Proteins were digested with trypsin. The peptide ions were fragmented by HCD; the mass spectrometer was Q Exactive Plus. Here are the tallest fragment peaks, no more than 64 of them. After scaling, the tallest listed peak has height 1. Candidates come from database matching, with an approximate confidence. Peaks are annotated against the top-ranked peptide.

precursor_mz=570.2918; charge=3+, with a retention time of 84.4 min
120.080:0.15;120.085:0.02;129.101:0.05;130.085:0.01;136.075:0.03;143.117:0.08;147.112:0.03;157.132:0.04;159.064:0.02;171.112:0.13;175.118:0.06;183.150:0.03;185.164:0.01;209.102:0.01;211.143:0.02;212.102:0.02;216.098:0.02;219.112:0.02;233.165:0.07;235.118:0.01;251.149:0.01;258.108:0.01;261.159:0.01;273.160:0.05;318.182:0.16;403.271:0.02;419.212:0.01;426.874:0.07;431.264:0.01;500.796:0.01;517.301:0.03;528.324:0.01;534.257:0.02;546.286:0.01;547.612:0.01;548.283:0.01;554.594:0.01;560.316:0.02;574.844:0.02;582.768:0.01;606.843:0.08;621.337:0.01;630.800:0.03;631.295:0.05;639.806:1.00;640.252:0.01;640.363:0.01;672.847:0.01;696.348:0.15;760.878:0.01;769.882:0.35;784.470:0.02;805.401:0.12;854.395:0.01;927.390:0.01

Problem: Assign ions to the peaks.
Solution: 175.12 -> y1 +R; 419.21 -> y8++; 534.26 -> y10++ +TE; 639.81 -> y12++ +PN; 696.35 -> y13++ +I; 769.88 -> y14++ +F; 805.40 -> y15++ +A; 171.11 -> b2 +VA; 318.18 -> b3 +F; 431.26 -> b4 +I; 528.32 -> b5 +P; 582.77 -> y11-NH3++; 630.80 -> y12-H2O++; 631.30 -> y12-NH3++; 760.88 -> y14-H2O++; 143.12 -> a2; 403.27 -> a4; 183.15 -> int. IP-CO; 211.14 -> int. IP; 212.10 -> int. PN; 216.10 -> int. NT; 219.11 -> int. AF; 233.17 -> int. FI-CO; 261.16 -> int. FI; 120.08 -> imm(F)

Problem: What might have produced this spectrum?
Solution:
* VAFIPNTESSSASSRR: near certain, 99%

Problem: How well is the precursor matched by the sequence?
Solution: Theory gives m/z 570.2919; the error is then -0.3 ppm.

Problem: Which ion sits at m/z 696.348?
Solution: The ion y13++ gives the peak at m/z 696.348; it corresponds to the last 13 residues (IPNTESSSASSRR), charge 2+.

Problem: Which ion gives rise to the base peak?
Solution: m/z 639.806 is y12++: the last 12 residues (PNTESSSASSRR), charge 2+.

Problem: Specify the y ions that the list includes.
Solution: y1, y8, y10, y12, y13, y14 and y15.